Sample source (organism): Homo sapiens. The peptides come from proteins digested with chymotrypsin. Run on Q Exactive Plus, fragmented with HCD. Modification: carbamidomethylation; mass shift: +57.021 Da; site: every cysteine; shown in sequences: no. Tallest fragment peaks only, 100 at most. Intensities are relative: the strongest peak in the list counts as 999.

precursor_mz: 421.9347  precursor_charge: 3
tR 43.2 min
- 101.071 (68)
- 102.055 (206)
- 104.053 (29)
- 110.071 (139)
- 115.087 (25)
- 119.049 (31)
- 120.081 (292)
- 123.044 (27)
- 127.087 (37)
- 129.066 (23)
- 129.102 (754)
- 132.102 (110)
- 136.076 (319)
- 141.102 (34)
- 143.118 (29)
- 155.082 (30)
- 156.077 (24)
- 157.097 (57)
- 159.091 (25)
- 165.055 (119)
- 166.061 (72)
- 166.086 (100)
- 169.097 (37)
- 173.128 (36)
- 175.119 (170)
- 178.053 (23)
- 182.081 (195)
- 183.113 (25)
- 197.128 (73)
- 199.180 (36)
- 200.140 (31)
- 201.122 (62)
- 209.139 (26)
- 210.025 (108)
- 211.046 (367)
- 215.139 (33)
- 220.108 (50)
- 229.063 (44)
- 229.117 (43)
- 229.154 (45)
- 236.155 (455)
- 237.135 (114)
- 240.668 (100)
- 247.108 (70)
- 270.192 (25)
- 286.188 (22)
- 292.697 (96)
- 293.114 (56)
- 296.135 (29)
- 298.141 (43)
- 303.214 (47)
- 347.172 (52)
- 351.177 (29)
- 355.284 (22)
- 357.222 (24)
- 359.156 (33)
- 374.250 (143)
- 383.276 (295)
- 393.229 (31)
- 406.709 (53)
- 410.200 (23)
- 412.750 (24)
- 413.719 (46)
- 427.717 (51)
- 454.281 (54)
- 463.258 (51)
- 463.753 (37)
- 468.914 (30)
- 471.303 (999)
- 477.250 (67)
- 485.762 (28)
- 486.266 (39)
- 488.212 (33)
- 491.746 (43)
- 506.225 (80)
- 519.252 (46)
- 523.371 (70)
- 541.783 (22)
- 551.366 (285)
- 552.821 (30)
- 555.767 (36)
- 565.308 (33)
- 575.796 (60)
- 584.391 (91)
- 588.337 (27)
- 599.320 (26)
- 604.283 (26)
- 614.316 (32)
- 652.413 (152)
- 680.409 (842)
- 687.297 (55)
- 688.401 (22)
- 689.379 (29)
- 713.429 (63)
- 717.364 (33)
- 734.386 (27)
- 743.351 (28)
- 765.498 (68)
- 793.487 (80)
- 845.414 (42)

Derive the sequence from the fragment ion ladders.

Precursor neutral mass is 1262.782 Da (m/z 421.9347, charge state 3+).

Reading from the C-terminal end, the y series starts at water plus a proton (19.018):
y1 175.119: +156.101 = R
y2 303.214: +128.095 = K
y3 374.250: +71.036 = A
y4 471.303: +97.053 = P
y5 584.391: +113.088 = L/I
y6 713.429: +129.038 = E
Mass difference, last y ion to MH+: 550.36 = a gap of unknown composition

b ladder, read from the N-terminal end, beginning with a proton (1.007):
b2 270.192: +269.185 = a gap consistent with L/I + R
b3 383.276: +113.084 = L/I
b5 551.366: +168.090 = a gap consistent with A + P
b6 680.409: +129.043 = E
b7 793.487: +113.078 = L/I

These steps get as far as [269.185]L[168.090]ELPAKR, leaving the gaps open. Leu and Ile weigh the same, so both are written L.

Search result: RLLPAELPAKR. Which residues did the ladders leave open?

269.185: RL, 269.185 by calculation
168.090: PA, 168.090 by calculation
Its calculated mass is 1262.782 Da, and the precursor gives 1262.782.

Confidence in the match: confident, 99%
Identified fragments:
mz,ion
102.06,immonium E
127.09,b2-17^2+
141.10,internal-PA-28
169.10,internal-PA
175.12,y1
200.14,internal-AK
236.16,y4^2+
240.67,b4^2+
270.19,b2
286.19,y2-17
292.70,y5^2+
298.14,internal-PAE
303.21,y2
355.28,a3
357.22,y6^2+
374.25,y3
383.28,b3
454.28,y4-17
471.30,y4
523.37,a5
551.37,b5
584.39,y5
652.41,a6
680.41,b6
713.43,y6
765.50,a7
793.49,b7